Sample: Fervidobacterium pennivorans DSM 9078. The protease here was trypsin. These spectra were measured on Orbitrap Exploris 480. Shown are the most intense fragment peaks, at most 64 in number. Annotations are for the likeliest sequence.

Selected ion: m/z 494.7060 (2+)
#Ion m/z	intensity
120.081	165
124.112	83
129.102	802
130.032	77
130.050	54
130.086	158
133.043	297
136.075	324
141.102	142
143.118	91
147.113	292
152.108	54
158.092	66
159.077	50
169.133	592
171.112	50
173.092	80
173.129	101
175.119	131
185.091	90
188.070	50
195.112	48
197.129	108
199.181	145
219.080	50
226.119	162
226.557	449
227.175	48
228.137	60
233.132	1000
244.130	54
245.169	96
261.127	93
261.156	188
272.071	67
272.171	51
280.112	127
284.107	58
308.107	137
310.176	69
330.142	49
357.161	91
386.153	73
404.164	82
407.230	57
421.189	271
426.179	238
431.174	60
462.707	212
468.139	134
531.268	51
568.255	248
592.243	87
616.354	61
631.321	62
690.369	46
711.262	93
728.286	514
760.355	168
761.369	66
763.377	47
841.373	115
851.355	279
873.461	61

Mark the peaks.
233.132 [a2], 129.102 [y1-H2O], 728.286 [y5], 133.043 [C(cam) immonium], 147.113 [y1], 421.189 [y3], 568.255 [y4], 462.707 [p-CH4SO^2], 261.156 [y2], 120.081 [F immonium], 130.086 [y1-NH3], 468.139 [int. C(+57.02)FC(+57.02)], 841.373 [y6], 197.129 [b2-CH4SO], 711.262 [y5-NH3], 261.127 [b2], 357.161 [b3-CH4SO], 404.164 [y3-NH3], 244.130 [y2-NH3]

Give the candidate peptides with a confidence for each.
M(+15.99)IC(+57.02)FC(+57.02)NK [0.99]

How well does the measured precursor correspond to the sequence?
Against the calculated m/z of 494.7061, the error is -0.2 ppm.

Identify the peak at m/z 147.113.
That's y1 at m/z 147.113, in other words the last residue (K), charge 1+.